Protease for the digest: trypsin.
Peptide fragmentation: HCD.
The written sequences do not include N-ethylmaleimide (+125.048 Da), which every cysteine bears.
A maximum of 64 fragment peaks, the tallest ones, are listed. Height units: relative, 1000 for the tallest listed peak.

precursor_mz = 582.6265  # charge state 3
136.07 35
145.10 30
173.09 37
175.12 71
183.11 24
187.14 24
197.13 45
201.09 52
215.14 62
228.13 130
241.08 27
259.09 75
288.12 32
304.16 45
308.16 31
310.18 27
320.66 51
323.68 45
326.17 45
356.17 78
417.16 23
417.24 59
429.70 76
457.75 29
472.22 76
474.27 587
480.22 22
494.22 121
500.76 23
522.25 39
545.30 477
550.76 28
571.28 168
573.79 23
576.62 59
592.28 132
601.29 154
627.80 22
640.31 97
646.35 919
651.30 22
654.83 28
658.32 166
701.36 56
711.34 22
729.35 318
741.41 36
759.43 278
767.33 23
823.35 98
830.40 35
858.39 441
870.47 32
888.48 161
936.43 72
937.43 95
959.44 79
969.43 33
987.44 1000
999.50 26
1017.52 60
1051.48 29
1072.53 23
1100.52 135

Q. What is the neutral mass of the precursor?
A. With 1.00728 as the proton mass, (m/z − 1.00728) × 3 = 1744.858 Da.

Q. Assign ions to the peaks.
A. 175.12 [y(1) +R], 304.16 [y(2) +E], 417.24 [y(3) +I], 474.27 [y(4) +G], 545.30 [y(5) +A], 646.35 [y(6) +T], 323.68 [y(6)++], 759.43 [y(7) +I], 888.48 [y(8) +E], 1017.52 [y(9) +E], 472.22 [b(4)], 571.28 [b(5) +V], 658.32 [b(6) +S], 729.35 [b(7) +A], 858.39 [b(8) +E], 429.70 [b(8)++], 987.44 [b(9) +E], 494.22 [b(9)++], 1100.52 [b(10) +I], 550.76 [b(10)++], 601.29 [b(11)++ +T], 870.47 [y(8)-H2O], 640.31 [b(6)-H2O], 320.66 [b(6)-H2O++], 711.34 [b(7)-H2O], 356.17 [b(7)-H2O++], 969.43 [b(9)-H2O], 592.28 [b(11)-H2O++], 627.80 [b(12)-H2O++], 701.36 [a(7)], 830.40 [a(8)], 959.44 [a(9)], 1072.53 [a(10)], 576.62 [p-H2O+++], 145.10 [int TA-CO], 173.09 [int TA], 187.14 [int IT-CO], 197.13 [int IT-H2O], 201.09 [int AE], 215.14 [int IT], 241.08 [int EE-H2O], 259.09 [int EE], 288.12 [int SAE], 417.16 [int SAEE]

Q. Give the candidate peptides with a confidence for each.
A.
#1 RGEEVSAEEITAGIER (99%)

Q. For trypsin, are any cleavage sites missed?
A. Yes; the enzyme missed 1, after R1.